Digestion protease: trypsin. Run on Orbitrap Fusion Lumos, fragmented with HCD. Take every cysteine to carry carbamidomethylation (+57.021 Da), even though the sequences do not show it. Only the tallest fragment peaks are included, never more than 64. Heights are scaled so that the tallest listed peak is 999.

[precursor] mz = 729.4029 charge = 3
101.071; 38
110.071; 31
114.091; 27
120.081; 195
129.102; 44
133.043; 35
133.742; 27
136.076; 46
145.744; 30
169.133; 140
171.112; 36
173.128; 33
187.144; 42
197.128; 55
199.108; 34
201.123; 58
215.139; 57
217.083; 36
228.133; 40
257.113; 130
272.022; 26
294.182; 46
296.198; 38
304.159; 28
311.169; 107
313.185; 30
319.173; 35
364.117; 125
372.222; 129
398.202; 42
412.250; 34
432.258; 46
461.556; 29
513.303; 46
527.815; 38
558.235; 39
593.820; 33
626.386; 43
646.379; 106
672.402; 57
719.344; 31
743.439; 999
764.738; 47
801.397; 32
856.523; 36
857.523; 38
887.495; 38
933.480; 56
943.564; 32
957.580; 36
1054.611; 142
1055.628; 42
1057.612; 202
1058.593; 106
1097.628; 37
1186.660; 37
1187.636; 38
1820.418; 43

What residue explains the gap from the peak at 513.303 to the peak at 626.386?
The two peaks differ by 113.083; this matches leucine or isoleucine (L/I), residue mass 113.084.

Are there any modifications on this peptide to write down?
The answer is no.

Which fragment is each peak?
- 319.17: y3 +SGR
- 432.26: y4 +L
- 646.38: y6 +TL
- 743.44: y7 +P
- 372.22: y7++
- 856.52: y8 +I
- 943.56: y9 +S
- 1057.61: y10 +N
- 215.14: b2 +LT
- 513.30: b5 +VQA
- 626.39: b6 +L
- 933.48: b8 +FC
- 197.13: b2-H2O
- 296.20: b3-H2O
- 187.14: a2
- 171.11: internal PT-CO
- 173.13: internal TV-CO
- 199.11: internal PT
- 201.12: internal TV
- 228.13: internal VQ
- 311.17: internal PVN
- 313.19: internal QAL
- 398.20: internal PVNS
- 101.07: immonium Q
- 120.08: immonium F
- 133.04: immonium C(cam)
- 857.52: y8 isotope

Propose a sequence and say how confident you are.
LTVQALFCPVNSIPTLLSGR
Match confidence: 99%

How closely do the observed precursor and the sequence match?
The calculated m/z comes out at 729.4049, for an error of -2.8 ppm.